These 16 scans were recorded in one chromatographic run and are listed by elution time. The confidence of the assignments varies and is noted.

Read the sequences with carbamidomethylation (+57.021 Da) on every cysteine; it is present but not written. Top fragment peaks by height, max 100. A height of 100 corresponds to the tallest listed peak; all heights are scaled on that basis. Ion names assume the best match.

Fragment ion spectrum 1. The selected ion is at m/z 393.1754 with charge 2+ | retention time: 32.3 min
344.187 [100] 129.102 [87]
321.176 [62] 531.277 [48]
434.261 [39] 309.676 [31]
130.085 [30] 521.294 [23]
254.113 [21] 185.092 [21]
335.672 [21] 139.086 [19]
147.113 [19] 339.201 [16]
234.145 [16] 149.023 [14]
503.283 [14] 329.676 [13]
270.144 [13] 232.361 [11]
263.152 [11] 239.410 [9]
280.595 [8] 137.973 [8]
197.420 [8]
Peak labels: {"147.113": "y1 +K", "234.145": "y2 +S", "321.176": "y3 +S", "434.261": "y4 +L", "521.294": "y5 +S", "309.676": "y6^2 +P", "129.102": "y1-18", "130.085": "y1-17", "503.283": "y5-18", "254.113": "b3-98", "344.187": "prec-98^2", "185.092": "int(PS)"}
Possible sequences:
* S(ph)PSLSSK, probable
Formula: C29H53N8O15P | Residues the ladder does not order: none

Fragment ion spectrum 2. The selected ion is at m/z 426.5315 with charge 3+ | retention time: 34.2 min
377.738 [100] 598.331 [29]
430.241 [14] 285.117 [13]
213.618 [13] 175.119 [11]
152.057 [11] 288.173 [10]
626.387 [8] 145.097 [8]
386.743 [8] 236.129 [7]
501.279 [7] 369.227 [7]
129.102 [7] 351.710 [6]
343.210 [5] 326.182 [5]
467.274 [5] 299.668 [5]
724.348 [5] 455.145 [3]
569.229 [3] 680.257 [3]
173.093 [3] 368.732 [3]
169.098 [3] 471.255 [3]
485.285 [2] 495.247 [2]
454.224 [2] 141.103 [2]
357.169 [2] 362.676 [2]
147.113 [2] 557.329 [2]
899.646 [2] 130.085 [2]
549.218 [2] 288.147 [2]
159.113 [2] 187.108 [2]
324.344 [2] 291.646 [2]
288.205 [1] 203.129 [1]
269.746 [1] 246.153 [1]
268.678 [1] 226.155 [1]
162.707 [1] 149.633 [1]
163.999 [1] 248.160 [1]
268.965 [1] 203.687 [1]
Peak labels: no assignments
Possible sequences: unknown

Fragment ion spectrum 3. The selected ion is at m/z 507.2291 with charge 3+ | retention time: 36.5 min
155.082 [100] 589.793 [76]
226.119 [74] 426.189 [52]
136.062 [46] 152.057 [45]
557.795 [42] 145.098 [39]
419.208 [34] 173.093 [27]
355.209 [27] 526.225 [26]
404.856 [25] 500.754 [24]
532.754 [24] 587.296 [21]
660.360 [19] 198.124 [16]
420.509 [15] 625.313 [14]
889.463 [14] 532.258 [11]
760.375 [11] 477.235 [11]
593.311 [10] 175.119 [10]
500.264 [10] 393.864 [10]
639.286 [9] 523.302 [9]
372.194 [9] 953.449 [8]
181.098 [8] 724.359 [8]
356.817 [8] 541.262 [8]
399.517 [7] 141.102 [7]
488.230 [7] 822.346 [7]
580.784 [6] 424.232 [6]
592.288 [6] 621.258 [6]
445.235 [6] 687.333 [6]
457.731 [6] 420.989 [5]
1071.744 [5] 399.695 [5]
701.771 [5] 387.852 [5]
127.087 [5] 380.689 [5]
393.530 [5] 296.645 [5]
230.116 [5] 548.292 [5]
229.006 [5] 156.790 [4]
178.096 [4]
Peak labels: no assignments
Possible sequences: no confident match

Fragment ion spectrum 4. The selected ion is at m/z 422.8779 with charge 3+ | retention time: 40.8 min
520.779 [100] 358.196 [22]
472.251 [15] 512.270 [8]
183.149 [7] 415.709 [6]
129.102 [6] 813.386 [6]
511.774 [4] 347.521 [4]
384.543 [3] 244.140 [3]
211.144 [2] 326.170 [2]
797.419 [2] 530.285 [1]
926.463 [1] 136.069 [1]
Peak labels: {"926.463": "y8", "512.270": "y9^2 +P"}
Possible sequences:
* GDAPQRGSPEPR, uncertain

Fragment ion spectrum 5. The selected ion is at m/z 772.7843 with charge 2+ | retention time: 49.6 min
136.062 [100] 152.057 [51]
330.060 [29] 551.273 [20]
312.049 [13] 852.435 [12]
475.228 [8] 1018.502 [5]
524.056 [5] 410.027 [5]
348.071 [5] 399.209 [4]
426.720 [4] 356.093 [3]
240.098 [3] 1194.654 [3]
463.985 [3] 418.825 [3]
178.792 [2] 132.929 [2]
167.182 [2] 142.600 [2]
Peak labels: {"399.209": "y3 +SHR", "852.435": "y7", "426.720": "y7^2", "1018.502": "y9-98"}
Possible sequences:
* S(ph)CTPS(ph)PDQISHR, favoured
* SCT(ph)PS(ph)PDQISHR, outside chance
* S(ph)CT(ph)PSPDQISHR, outside chance
The doubt is over which residue is modified.

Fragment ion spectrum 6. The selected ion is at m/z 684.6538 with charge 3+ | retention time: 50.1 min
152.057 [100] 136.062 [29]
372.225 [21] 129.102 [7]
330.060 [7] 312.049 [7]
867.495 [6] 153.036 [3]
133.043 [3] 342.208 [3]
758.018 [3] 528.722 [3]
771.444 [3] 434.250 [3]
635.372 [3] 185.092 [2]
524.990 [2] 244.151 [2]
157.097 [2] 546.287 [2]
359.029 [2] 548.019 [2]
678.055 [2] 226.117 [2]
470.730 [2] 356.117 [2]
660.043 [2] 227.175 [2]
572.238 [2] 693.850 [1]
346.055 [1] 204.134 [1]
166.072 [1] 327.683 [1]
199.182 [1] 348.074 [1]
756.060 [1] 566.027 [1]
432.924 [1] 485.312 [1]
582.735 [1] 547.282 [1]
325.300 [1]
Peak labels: {"204.134": "y2 +GK", "372.225": "y4 +PA", "485.312": "y5 +I", "342.208": "y7^2 +PT", "867.495": "y9 +PS", "434.250": "y9^2", "129.102": "y1-18", "133.043": "immonium C(cam)"}
Possible sequences:
* KVSSSS(ph)PQSGCPSPTIPAGK, uncertain
* KVSSS(ph)SPQSGCPSPTIPAGK, outside chance
* KVSSSSPQS(ph)GCPSPTIPAGK, outside chance
* KVSS(ph)SSPQSGCPSPTIPAGK, outside chance
The doubt is over which residue is modified.

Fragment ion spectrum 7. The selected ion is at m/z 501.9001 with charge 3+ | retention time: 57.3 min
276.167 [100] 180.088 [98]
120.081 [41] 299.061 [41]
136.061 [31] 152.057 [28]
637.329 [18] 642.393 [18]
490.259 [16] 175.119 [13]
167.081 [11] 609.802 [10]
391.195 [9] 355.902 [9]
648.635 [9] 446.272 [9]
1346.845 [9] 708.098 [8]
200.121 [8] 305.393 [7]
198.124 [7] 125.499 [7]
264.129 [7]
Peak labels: {"175.119": "y1 +R", "276.167": "y2 +T", "391.195": "y3 +D", "490.259": "y4 +V", "637.329": "y5 +F", "198.124": "b2-98", "120.081": "immonium F"}
Possible sequences:
* KS(ph)SINEQFVDTR, favoured
* KSS(ph)INEQFVDTR, outside chance
The doubt is over which residue is modified.

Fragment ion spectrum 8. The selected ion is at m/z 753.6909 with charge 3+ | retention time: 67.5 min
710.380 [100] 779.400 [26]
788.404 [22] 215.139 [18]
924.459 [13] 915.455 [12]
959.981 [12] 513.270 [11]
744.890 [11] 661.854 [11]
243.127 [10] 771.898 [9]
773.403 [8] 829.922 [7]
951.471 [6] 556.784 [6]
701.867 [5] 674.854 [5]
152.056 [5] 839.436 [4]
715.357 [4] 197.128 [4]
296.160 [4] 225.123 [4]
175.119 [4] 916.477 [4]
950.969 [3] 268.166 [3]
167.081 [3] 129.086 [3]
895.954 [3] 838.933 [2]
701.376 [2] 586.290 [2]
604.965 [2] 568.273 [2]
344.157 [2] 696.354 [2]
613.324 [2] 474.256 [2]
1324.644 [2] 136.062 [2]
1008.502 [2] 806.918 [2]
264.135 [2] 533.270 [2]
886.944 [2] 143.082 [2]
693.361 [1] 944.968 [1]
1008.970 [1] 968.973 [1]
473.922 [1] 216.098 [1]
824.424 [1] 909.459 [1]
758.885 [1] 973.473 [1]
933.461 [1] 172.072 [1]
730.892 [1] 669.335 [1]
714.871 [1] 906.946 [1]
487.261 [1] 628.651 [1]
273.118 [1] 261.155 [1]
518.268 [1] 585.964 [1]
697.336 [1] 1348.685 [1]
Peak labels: {"175.119": "y1 +R", "715.357": "y6", "513.270": "y9^2 +PGR", "556.784": "y10^2 +S", "613.324": "y11^2 +L", "661.854": "y12^2 +P", "710.380": "y13^2 +P", "1008.970": "y19^2", "1008.502": "y9-17", "701.376": "y13-18^2", "701.867": "y13-17^2", "744.890": "y14-98^2", "788.404": "y15-98^2", "838.933": "y16-98^2", "895.954": "y17-98^2", "924.459": "y18-98^2", "959.981": "y19-98^2", "225.123": "b2-18", "296.160": "b3-18", "568.273": "b6-18", "215.139": "a2", "172.072": "int(GN)", "216.098": "int(NT)", "273.118": "int(GNT)", "344.157": "int(AGNT)", "839.436": "y16-98^2 iso1"}
Possible sequences:
* ELAGNTSS(ph)PPLSPGRPSPMQR, secure
Formula: C91H152N29O34PS | Residues the ladder does not order: E1-L2, A3-S8, P13-R15, P16-Q20

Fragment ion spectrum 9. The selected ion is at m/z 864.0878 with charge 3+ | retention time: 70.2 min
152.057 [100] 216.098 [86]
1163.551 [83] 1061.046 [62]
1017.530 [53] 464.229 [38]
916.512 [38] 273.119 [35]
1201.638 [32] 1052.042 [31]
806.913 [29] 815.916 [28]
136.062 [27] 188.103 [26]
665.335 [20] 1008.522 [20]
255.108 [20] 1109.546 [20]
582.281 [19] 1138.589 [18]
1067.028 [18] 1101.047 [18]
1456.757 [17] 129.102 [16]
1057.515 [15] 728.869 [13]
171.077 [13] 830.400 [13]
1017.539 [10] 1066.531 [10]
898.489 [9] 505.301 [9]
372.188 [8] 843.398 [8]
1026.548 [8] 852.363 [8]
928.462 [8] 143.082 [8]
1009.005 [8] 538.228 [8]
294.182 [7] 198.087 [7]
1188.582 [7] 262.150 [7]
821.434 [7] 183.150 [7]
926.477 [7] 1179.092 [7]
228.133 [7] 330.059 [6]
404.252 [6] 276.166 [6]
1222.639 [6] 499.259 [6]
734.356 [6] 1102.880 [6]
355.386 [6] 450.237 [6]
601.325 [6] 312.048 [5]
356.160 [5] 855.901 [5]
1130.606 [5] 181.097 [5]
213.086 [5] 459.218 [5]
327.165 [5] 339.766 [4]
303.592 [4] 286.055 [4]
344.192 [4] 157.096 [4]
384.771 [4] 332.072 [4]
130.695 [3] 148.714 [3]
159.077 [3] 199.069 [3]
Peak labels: {"404.252": "y4", "505.301": "y5 +T", "916.512": "y9", "1201.638": "y12 +PTS", "601.325": "y12^2", "1456.757": "y15 +PGT", "1066.531": "y21^2", "216.098": "b2 +NT", "273.119": "b3 +G", "372.188": "b4 +V", "459.218": "b5 +S", "129.102": "y1-18", "898.489": "y9-18", "1009.005": "y20-18^2", "1017.530": "y21-98^2", "1057.515": "y21-18^2", "1061.046": "y22-98^2", "1101.047": "y22-18^2", "1179.092": "y24-18^2", "198.087": "b2-18", "199.069": "b2-17", "255.108": "b3-18", "188.103": "a2", "344.192": "a4", "157.096": "int(GV)", "159.077": "int(TG)", "228.133": "int(NL)", "1067.028": "y21^2 iso1"}
Possible sequences:
* NTGVSPASRPS(ph)PGTPTSPSNLTSGLK, favoured
* NTGVSPAS(ph)RPSPGTPTSPSNLTSGLK, outside chance
* NTGVSPASRPSPGT(ph)PTSPSNLTSGLK, outside chance
The doubt is over which residue is modified.

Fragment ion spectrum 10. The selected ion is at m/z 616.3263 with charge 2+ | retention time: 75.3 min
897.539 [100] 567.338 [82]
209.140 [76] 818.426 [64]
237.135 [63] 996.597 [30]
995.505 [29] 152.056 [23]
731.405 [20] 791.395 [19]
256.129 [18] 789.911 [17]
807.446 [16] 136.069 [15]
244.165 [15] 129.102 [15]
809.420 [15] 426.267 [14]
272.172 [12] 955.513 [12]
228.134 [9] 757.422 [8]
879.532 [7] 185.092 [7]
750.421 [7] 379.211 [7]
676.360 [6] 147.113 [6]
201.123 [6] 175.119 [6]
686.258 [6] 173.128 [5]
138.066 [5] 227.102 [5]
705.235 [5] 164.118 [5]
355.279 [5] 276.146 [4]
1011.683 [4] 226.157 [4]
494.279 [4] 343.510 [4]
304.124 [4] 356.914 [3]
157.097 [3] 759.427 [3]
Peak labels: {"147.113": "y1 +K", "244.165": "y2 +P", "995.505": "y9", "237.135": "b2 +HV", "494.279": "b5 +SGI", "129.102": "y1-18", "226.157": "y2-18", "426.267": "y4-98", "897.539": "y9-98", "996.597": "y10-98", "209.140": "a2", "567.338": "prec-98^2"}
Possible sequences:
* HVSGITLLS(ph)PK, probable
Formula: C52H91N14O18P | Residues the ladder does not order: H1-V2, S3-I5, T6-S9

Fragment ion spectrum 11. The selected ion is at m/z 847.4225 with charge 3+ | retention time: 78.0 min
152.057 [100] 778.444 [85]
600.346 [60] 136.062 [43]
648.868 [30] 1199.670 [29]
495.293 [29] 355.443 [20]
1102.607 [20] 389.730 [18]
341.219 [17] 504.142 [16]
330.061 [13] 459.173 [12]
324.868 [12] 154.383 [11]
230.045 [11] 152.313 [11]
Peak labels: {"341.219": "y3 +PPK", "495.293": "y5 +PG", "778.444": "y8 +PVS", "389.730": "y8^2", "1102.607": "y11 +PQV", "1199.670": "y12 +P", "600.346": "y12^2", "648.868": "y13^2 +P"}
Possible sequences:
* NLS(ph)PTPASPNQGPPPQVPVSPGPPK, outside chance
* NLSPTPAS(ph)PNQGPPPQVPVSPGPPK, outside chance
* NLSPT(ph)PASPNQGPPPQVPVSPGPPK, outside chance
The doubt is over which residue is modified.

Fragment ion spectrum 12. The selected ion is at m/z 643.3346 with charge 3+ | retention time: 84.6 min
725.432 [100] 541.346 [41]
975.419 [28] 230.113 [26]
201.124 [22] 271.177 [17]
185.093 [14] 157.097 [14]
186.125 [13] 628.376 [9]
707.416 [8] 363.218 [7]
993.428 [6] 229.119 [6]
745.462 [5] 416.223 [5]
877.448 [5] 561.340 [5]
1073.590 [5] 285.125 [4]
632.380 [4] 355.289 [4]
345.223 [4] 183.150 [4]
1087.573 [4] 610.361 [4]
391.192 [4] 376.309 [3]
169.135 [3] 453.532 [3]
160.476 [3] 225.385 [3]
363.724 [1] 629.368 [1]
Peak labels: {"345.223": "y3 +LGR", "541.346": "y5 +PV", "271.177": "y5^2", "628.376": "y6 +S", "725.432": "y7 +P", "363.218": "y7^2", "229.119": "b2 +DL", "993.428": "b9", "877.448": "b17^2", "610.361": "y6-18", "707.416": "y7-18", "975.419": "b9-18", "201.124": "a2", "157.097": "int(PS-28)", "185.093": "int(PS)"}
Possible sequences:
* DLSTS(ph)PKPSPIPSPVLGR, favoured
* DLSTSPKPS(ph)PIPSPVLGR, outside chance
* DLS(ph)TSPKPSPIPSPVLGR, outside chance
The doubt is over which residue is modified.

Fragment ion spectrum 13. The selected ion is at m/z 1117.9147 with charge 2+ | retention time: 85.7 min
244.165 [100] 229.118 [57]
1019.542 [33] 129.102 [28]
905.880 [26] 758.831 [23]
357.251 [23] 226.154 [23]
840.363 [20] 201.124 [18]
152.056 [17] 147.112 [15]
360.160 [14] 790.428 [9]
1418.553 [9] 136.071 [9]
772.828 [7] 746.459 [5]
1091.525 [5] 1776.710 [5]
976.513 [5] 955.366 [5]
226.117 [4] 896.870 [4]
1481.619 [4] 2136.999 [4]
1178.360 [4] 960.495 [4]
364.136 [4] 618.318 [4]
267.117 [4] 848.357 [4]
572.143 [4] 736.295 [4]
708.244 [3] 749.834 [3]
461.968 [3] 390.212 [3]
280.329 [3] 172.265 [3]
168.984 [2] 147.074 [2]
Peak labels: {"147.112": "y1 +K", "244.165": "y2 +P", "357.251": "y3 +L", "746.459": "y6 +FNK", "976.513": "y8 +DD", "1091.525": "y9 +D", "229.118": "b2 +VE", "360.160": "b3 +M", "129.102": "y1-18", "226.154": "y2-18", "736.295": "y12-17^2", "201.124": "a2", "390.212": "int(FNK)"}
Possible sequences:
* VEMYS(ph)GS(ph)DDDDDFNKLPK, uncertain
* VEMY(ph)SGS(ph)DDDDDFNKLPK, outside chance
* VEMY(ph)S(ph)GSDDDDDFNKLPK, outside chance
The doubt is over which residue is modified.

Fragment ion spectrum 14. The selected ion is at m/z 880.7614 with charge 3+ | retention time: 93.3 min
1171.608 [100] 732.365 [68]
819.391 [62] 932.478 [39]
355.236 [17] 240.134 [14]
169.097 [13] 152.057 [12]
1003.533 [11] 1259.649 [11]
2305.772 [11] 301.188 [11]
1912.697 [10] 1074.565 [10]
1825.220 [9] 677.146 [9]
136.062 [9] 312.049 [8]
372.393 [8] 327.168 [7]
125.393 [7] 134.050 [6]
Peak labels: {"732.365": "y7", "819.391": "y8 +S", "932.478": "y9 +L", "1003.533": "y10 +A", "1074.565": "y11 +A", "1171.608": "y12 +P", "169.097": "int(PA)", "240.134": "int(PAA)"}
Possible sequences:
* KSSVDLNQVSMLS(ph)PAALSPASSSQR, uncertain
* KS(ph)SVDLNQVSMLSPAALSPASSSQR, outside chance
* KSSVDLNQVS(ph)MLSPAALSPASSSQR, outside chance
* KSS(ph)VDLNQVSMLSPAALSPASSSQR, outside chance
The doubt is over which residue is modified.

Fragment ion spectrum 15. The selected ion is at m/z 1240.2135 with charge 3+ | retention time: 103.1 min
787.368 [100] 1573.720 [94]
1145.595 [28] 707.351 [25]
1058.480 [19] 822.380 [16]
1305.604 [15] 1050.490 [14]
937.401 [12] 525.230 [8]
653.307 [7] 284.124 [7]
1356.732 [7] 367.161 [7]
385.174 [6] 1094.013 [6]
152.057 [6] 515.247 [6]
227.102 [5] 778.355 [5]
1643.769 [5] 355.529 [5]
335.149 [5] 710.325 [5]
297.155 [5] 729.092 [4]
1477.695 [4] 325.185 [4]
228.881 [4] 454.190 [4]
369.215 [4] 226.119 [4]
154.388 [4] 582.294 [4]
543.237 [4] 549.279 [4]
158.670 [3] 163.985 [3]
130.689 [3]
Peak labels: {"335.149": "y2 +CR", "549.279": "y4 +TI", "707.351": "y6 +SA", "822.380": "y7 +D", "937.401": "y8 +D", "1050.490": "y9 +L", "1305.604": "y12 +PGT", "653.307": "y12^2", "710.325": "y14^2 +GG", "1573.720": "y16 +PG", "787.368": "y16^2", "1058.480": "y22^2", "1094.013": "y23^2 +A", "778.355": "y16-18^2", "582.294": "b7-98", "226.119": "int(APG)", "227.102": "int(PE)", "284.124": "int(PEG)", "369.215": "int(PGTL)", "385.174": "int(PEGT)", "543.237": "int(PEGTSA)"}
Possible sequences:
* LAS(ph)PSGSTS(ph)SGLEVVAPEGTSAPGGGPGTLDDSATICR, outside chance
* LAS(ph)PSGSTSS(ph)GLEVVAPEGTSAPGGGPGTLDDSATICR, outside chance
* LASPS(ph)GSTS(ph)SGLEVVAPEGTSAPGGGPGTLDDSATICR, outside chance
* LASPS(ph)GSTSS(ph)GLEVVAPEGTSAPGGGPGTLDDSATICR, outside chance
The doubt is over which residue is modified.

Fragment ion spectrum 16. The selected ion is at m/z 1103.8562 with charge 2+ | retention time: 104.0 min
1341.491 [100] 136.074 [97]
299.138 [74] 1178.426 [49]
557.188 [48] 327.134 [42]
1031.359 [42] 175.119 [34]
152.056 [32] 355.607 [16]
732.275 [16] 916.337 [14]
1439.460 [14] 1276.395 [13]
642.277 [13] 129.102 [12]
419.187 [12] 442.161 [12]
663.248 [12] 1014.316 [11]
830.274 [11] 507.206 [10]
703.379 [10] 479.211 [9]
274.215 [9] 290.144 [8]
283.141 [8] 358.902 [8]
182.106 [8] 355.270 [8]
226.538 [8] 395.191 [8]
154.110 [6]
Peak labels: {"175.119": "y1 +R", "290.144": "y2 +D", "419.187": "y3 +E", "327.134": "b2 +YY", "442.161": "b3 +D", "557.188": "b4 +D", "732.275": "y6-98", "1276.395": "y10-98", "1439.460": "y11-98", "299.138": "a2", "507.206": "int(YDDI)", "136.074": "immonium Y"}
Possible sequences:
* YYDDIYFDS(ph)DS(ph)EDEDR, secure
Formula: C88H117N19O44P2 | Residues the ladder does not order: I5-D13

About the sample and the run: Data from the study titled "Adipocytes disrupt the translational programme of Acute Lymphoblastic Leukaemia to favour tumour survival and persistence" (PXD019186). Biological source: Homo sapiens. The study asks how bone marrow adipocytes change the signalling of acute lymphoblastic leukaemia cells. Nalm-6 cells were co-cultured with 3T3-L1 adipocytes or pre-adipocytes for 24 or 72 h, then profiled by label-free phosphoproteomics. There were two biological replicates per condition, each injected twice. The sample: strain: Nalm-6; material: leukaemia cells isolated from co-culture; health: acute lymphoblastic leukaemia; medium: RPMI 1640 with 10% FBS; extract: phosphopeptides (TiO2 enrichment). Enzyme used for proteolysis: trypsin. Spectra from Q Exactive.